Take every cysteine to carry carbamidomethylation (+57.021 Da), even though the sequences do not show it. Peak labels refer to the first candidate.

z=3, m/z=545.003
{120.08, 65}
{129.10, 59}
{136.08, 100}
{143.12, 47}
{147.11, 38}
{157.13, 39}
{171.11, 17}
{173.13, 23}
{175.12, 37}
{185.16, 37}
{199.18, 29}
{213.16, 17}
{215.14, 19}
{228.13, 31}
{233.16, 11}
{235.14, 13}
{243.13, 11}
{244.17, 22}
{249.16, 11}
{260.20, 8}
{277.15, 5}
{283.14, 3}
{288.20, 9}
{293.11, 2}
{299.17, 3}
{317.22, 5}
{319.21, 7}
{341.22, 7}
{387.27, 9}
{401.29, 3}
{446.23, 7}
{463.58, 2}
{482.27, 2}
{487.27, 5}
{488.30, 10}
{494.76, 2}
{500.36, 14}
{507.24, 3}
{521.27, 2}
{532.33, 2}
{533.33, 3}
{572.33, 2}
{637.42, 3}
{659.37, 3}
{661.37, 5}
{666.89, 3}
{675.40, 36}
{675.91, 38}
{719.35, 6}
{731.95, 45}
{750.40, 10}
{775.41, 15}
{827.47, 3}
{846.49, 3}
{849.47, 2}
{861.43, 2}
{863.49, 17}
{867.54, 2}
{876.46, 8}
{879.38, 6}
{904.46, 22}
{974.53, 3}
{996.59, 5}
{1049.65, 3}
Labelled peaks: 175.12 (y1 +R), 288.20 (y2 +L), 387.27 (y3 +V), 500.36 (y4 +I), 637.42 (y5 +H), 319.21 (y5(2+)), 1049.65 (y9), 675.40 (y12(2+) +GSR), 731.95 (y13(2+) +L), 488.30 (y13(3+)), 171.11 (b2 +GL), 341.22 (b4 +LG), 996.59 (b10), 666.89 (y12-NH3(2+)), 143.12 (a2), 675.91 (y12(2+) 13C)
Match: GLLGSRPTITHIVLR
Conf.: near certain, 99%
PTMs: none | Molecular formula: C73H129N23O19 | Intensity explained: 29% | Cleavages seen: 9 of 14 | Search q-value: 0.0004 | Measured neutral mass: 1631.987 Da

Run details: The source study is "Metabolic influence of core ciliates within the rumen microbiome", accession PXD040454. Sample source (organism): Capra hircus. Genome-centric metaproteomics of rumen fluid from lactating cattle and goats fed a control diet or a diet supplemented with corn oil and wheat starch, to describe the metabolic niches of rumen protozoa (ciliates) relative to bacteria and their link to methane emission. This dataset holds goat rumen fluid metaproteomes. Proteins were digested with trypsin. Measured on Q Exactive HF.